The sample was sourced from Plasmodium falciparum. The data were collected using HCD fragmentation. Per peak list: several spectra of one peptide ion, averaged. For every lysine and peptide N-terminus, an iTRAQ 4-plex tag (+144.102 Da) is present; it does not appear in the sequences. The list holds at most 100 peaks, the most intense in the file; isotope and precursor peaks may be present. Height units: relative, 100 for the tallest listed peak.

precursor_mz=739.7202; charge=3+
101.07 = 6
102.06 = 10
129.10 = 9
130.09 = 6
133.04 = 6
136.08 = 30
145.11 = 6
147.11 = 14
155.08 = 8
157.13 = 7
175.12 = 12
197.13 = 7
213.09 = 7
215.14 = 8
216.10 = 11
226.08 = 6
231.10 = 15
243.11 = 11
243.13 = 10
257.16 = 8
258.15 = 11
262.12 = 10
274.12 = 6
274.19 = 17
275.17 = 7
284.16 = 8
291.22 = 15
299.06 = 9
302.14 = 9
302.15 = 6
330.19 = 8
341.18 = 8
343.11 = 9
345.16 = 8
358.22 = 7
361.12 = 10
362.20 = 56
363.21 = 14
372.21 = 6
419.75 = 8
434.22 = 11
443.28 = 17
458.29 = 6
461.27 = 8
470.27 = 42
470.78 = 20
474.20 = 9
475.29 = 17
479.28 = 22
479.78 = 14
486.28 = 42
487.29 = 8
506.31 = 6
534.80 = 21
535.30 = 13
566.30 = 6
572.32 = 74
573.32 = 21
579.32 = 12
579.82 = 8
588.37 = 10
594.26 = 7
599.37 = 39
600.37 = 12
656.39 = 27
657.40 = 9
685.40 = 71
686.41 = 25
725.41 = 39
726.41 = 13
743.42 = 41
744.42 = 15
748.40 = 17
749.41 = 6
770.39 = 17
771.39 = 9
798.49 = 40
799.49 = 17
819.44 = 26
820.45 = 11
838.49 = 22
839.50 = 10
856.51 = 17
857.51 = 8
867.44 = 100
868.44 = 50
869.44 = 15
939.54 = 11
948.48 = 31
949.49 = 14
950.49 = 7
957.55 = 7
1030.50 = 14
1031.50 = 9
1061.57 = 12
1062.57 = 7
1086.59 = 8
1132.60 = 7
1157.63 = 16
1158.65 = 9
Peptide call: NALEILFNQYPGFYEVR
Confidence: 99%
PTMs: only the fixed ones
Elemental formula: C102[13C]3H153N24[15N]O28
Calculated mass: 2216.1388 Da
Share of listed intensity explained: 37%
Order not fixed by the main ion series: N1-A2, F7-Q9, G12-F13, Y14-E15
Annotation:
- Imm-Q, 101.07
- Imm-E, 102.06
- Imm-Y, 136.08
- cleaved tag, 145.11
- y1+, 175.12
- y2-NH3+, 257.16
- y2+, 274.19
- int PGF, 302.15
- b2+, 330.19
- y7++, 434.22
- b3+, 443.28
- y4+, 566.30
- b4+, 572.32
- b4+ isotope, 573.32
- int PGFYE, 594.26
- b5+, 685.40
- b5+ isotope, 686.41
- y6+, 770.39
- y6+ isotope, 771.39
- b6+, 798.49
- b6+ isotope, 799.49
- y7+, 867.44
- y7+ isotope, 868.44
- y7+ 2nd isotope, 869.44
- y8+, 1030.50
- y8+ isotope, 1031.50